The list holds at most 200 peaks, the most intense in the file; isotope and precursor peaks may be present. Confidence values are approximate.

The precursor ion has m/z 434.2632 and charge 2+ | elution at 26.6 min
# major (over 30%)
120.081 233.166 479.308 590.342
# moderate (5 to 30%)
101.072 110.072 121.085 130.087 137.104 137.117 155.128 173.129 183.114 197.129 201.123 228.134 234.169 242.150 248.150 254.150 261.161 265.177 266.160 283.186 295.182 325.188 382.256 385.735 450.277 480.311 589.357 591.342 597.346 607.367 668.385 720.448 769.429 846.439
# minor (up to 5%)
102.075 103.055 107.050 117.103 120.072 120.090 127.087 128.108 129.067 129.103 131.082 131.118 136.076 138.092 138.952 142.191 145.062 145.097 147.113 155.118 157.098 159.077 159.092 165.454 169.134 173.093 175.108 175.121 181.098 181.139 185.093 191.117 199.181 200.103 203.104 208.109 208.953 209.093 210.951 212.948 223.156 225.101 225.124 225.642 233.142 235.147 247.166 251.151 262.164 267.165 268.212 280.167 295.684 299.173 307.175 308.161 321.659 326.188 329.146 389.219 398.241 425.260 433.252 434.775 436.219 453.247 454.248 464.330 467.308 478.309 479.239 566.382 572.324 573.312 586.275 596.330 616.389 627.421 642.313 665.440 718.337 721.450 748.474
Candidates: {"FLQPVQK(+8)": "99%"}
Modifications: a heavy SILAC label on K7
Calculated mass: 866.5105 Da
Intensity explained: 59%
Protein's organism: Homo sapiens
Neutral mass: 866.512 Da
Order not shown by the fragments: none
Fragment annotation:
Q immonium 101.072
Q immonium 13C 102.075
F immonium 120.081
F immonium 13C 121.085
y1-H2O 137.117
y1 155.128
internal PV-CO 169.134
internal PV 197.129
internal VQ 228.134
a2 233.166
a2 13C 234.169
internal LQ 242.150
b2 261.161
b2 13C 262.164
y2-H2O 265.177
y2-NH3 266.160
y2-NH3 13C 267.165
y2 283.186
internal QPV 325.188
y3 382.256
b3 389.219
prec-H2O++ 425.260
internal QPVQ 453.247
internal QPVQ 13C 454.248
y4 479.308
y4 13C 480.311
y5-NH3 590.342
y5-NH3 13C 591.342
y5 607.367
y6 720.448
y6 13C 721.450

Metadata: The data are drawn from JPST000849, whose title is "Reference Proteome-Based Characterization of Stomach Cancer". Organism(s): Homo sapiens. Sample details: strain: SNU-16; material: cells; health: stomach cancer; fraction: fraction 6. The peptides result from digestion with trypsin. MS instrument: Q Exactive | fragmentation: HCD.